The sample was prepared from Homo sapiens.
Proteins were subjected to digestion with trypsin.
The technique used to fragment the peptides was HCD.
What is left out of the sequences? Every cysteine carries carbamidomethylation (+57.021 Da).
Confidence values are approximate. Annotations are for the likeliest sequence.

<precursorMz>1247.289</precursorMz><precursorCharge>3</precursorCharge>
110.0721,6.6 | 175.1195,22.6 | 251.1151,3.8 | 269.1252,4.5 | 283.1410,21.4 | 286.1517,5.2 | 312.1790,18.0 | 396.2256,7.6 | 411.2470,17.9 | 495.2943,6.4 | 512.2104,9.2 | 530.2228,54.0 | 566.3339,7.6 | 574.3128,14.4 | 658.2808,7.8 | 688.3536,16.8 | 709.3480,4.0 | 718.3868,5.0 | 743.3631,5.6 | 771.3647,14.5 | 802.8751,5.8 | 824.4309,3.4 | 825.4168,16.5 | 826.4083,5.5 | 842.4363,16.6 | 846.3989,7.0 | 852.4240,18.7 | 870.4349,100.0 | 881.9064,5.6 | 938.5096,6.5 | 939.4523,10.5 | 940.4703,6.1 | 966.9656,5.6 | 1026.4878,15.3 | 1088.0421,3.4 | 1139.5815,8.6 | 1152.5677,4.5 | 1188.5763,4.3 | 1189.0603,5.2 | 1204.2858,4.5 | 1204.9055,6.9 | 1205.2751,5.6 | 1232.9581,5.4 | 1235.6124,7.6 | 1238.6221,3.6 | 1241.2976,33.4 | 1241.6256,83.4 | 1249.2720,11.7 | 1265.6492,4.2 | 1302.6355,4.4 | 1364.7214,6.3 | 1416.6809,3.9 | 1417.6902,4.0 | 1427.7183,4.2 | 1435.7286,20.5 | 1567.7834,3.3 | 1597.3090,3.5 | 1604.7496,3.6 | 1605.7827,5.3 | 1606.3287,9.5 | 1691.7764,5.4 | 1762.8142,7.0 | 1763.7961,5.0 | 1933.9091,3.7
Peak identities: y1 at 175.1195, y2 at 312.1790, y3 at 411.2470, y4 at 574.3128, y5 at 688.3536, y6 at 825.4168, y7 at 939.4523, y8 at 1026.4878, y9 at 1139.5815, y10 at 1302.6355, y11 at 1416.6809, y13 at 1604.7496, y13^2 at 802.8751, y14 at 1691.7764, y14^2 at 846.3989, y15 at 1762.8142, y15^2 at 881.9064, y17^2 at 966.9656, y21^2 at 1188.5763, b2 at 286.1517, b4 at 530.2228, b5 at 658.2808, b6 at 771.3647, b7 at 870.4349, b10 at 1152.5677, b11 at 1265.6492, b12 at 1364.7214, b13^2 at 718.3868, y29-NH3^2 at 1597.3090, b2-NH3 at 269.1252, b4-H2O at 512.2104, b7-H2O at 852.4240, a7 at 842.4363, prec-H2O^3 at 1241.2976, prec-NH3^3 at 1241.6256, internal PGQ at 283.1410, internal PGQL at 396.2256, internal PGQLV at 495.2943, internal PGQLVA at 566.3339, H immonium at 110.0721, y11 isotope at 1417.6902
Call: EREDQLVPGQLVAMLQGIASGMNYLSNHNYVHR
Confidence in the match: high
Formula: C161H255N49O50S2 | Theoretical neutral mass: 3738.8359 Da | Intensity explained: 81% | Source protein: Ephrin type-A receptor 1 (EPHA1, P21709) | Residues: 716-748 | Order taken from the database: E1-R2, E3-D4, P8-Q10, M14-Q16, G17-I18, G21-M22